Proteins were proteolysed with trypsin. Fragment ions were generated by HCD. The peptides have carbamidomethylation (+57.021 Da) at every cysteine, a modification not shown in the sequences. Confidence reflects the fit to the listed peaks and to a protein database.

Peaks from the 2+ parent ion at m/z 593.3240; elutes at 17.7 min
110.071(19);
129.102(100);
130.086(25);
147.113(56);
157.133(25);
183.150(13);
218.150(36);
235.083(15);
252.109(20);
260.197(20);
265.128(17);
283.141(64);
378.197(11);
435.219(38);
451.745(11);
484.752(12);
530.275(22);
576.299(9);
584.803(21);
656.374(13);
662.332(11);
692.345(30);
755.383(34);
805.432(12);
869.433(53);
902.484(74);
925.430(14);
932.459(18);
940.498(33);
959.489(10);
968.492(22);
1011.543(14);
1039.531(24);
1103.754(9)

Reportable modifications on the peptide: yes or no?
The answer is no.

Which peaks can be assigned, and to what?
m/z 129.102: y1-18
m/z 147.113: y1
m/z 869.433: b7
m/z 435.219: b7^2
m/z 218.150: y2
m/z 755.383: b6
m/z 940.498: a8
m/z 130.086: y1-17
m/z 1039.531: b9
m/z 530.275: b4
m/z 968.492: b8
m/z 1011.543: a9
m/z 656.374: y6
m/z 484.752: b8^2
m/z 378.197: b6^2

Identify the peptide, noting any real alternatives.
IREMPQNVAK
Confidence in the match: 99%

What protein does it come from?
RNA-binding protein Nova-1 (NOVA1, P51513, Homo sapiens), residues 120 to 129 (shared; other genes: 1).